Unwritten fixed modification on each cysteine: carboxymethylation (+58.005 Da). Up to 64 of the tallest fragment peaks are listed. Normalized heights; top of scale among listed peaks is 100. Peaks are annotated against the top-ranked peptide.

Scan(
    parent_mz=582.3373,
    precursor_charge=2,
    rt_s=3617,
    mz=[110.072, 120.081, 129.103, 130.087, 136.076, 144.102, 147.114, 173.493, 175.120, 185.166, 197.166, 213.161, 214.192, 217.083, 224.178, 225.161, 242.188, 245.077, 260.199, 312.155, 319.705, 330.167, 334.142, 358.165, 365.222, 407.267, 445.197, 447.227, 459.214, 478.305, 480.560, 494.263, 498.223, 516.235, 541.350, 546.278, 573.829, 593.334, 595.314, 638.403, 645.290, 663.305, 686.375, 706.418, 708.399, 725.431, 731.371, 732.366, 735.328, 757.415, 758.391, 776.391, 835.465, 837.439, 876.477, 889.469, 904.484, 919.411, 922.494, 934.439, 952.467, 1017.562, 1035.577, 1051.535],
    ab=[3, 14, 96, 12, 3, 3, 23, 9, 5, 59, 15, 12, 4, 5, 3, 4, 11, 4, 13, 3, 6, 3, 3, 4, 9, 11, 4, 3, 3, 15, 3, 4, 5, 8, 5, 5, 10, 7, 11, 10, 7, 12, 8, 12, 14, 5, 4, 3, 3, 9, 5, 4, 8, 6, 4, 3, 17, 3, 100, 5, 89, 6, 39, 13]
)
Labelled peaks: 147.114 = y1; 260.199 = y2; 407.267 = y3; 478.305 = y4; 593.334 = y5; 706.418 = y6; 835.465 = y7; 922.494 = y8; 1035.577 = y9; 242.188 = b2; 686.375 = b6; 757.415 = b7; 904.484 = b8; 1017.562 = b9; 129.103 = y1-18; 130.087 = y1-17; 224.178 = b2-18; 225.161 = b2-17; 214.192 = a2; 573.829 = p-17^2; 217.083 = internal-SE; 312.155 = internal-ISE-18; 330.167 = internal-ISE; 334.142 = internal-DAF; 358.165 = internal-ELD; 445.197 = internal-SELD; 447.227 = internal-LDAF; 120.081 = imm. F
Top candidate: KISELDAFLK (confidence 99%)
Formula: C54H90N12O16
Monoisotopic mass: 1162.6598 Da
Error: +0.2 ppm
Share of listed intensity explained: 56%
Bonds covered: 9 of 9
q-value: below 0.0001
Source protein: Proteasome activator complex subunit 1 (Psme1, P97371)
Protein positions: 36-45
Species: Mus musculus
Measured neutral mass: 1162.660 Da
Order not fixed by the main ion series: none

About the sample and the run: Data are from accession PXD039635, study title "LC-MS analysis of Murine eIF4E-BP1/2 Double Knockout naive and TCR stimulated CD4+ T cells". Source species: Mus musculus. Proteomes of naive CD4+ T cells from eIF4E-BP1/2 double knockout and wild type mice are compared before and after 48 h TCR stimulation. The design tests the effect of loss of the eIF4E-binding proteins and of T cell stimulation. Sample details: material: CD4+ T cells. Digestion protease: trypsin. The mass spectrometer used for acquisition was Orbitrap Fusion.